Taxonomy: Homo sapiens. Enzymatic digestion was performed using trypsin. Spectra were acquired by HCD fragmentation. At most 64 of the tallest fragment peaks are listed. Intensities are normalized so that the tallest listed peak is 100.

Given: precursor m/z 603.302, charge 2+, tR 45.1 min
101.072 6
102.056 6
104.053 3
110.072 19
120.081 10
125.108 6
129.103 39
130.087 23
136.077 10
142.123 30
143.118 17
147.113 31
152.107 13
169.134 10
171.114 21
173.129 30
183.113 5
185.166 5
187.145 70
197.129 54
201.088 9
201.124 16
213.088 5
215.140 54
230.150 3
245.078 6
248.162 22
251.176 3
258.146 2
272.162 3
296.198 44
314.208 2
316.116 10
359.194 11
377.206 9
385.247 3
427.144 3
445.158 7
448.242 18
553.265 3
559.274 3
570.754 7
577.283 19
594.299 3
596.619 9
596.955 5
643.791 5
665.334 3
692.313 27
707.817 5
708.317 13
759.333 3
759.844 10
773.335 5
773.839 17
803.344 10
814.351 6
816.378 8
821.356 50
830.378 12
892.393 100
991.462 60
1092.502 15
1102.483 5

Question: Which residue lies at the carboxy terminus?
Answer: Lysine, i.e. K.

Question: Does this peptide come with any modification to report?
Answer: Yes, the peptide carries deamidation on N6.

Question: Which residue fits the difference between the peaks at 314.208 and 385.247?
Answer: gap=71.039; residue=alanine (A); residue mass=71.037

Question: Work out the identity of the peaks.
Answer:
ion	m/z
immonium E	102.056
y1-H2O	129.103
y1-NH3	130.087
internal VA-CO	143.118
y1	147.113
internal VA	171.114
internal TV-CO	173.129
internal TV-H2O	183.113
a2	187.145
b2-H2O	197.129
internal AE	201.088
internal TV	201.124
b2	215.140
y2-H2O	230.150
internal EN[Deamidated]	245.078
y2	248.162
internal TVA	272.162
b3-H2O	296.198
b3	314.208
internal AEN[Deamidated]	316.116
y3-H2O	359.194
y3	377.206
b4	385.247
internal AEN[Deamidated]E	445.158
y4	448.242
y5-H2O	559.274
y5	577.283
precursor-H2O++	594.299
y6	692.313
y7-H2O	803.344
y7	821.356
y8	892.393
y9	991.462
y10	1092.502

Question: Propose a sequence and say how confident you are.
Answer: LTVAEN[Deamidated]EAETK
Confidence: 99%

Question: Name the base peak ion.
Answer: Peak m/z 892.393 -> y8: the last 8 residues (AENEAETK), charge 1+.